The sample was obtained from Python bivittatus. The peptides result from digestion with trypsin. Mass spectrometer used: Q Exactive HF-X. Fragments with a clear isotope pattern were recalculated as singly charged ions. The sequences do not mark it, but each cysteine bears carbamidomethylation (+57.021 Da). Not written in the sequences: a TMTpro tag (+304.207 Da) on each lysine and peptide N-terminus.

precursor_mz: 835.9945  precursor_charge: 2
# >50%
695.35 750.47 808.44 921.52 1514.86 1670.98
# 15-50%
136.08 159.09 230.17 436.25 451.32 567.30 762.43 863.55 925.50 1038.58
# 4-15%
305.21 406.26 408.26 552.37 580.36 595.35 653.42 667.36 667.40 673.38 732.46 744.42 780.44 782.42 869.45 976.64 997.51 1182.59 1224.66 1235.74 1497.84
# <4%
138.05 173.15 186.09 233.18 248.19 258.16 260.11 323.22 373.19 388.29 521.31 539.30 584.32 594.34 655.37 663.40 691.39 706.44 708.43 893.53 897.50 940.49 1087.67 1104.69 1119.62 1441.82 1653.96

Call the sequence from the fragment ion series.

Precursor record: m/z 835.9945 | charge 2+ | neutral mass 1669.974 Da.

y ions: C-terminus first, starting mass water plus a proton (19.018):
y1 451.32: +432.30 = K(+304.21)
y2 552.37: +101.05 = T
y3 653.42: +101.05 = T
y4 750.47: +97.05 = P
y5 863.55: +113.08 = L/I
y6 976.64: +113.09 = L/I
y7 1104.69: +128.05 = Q
y8 1235.74: +131.05 = M
Final y -> MH+: 435.24 = M with the terminal +304.21

We read the b series from the N-terminus, starting from a proton (1.007):
b1 436.25: +435.24 = M with the terminal +304.21
b2 567.30: +131.05 = M
b3 695.35: +128.05 = Q
b4 808.44: +113.09 = L/I
b5 921.52: +113.08 = L/I
b7 1119.62: +198.10 = possibly P + T
Last b -> MH+ - H2O (whole peptide): 533.35 = possibly K(+304.21) + T

The matched peptide is MMQILPTTK, calculated mass 1669.976 Da. Caveat: nothing in these steps tells L from I.

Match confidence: firm, 99%
Assignments:
MQ internal 260.11
whole tag 305.21
MQI internal 373.19
a1+ 408.26
b1+ 436.25
y1+ 451.32
a2+ 539.30
y2+ 552.37
b2+ 567.30
y3+ 653.42
a3+ 667.36
b3+ 695.35
y4-H2O+ 732.46
y4+ 750.47
a4+ 780.44
b4+ 808.44
y5+ 863.55
a5+ 893.53
b5+ 921.52
y6+ 976.64
y7-NH3+ 1087.67
y7+ 1104.69
b7+ 1119.62
y8+ 1235.74
prec+ 1670.98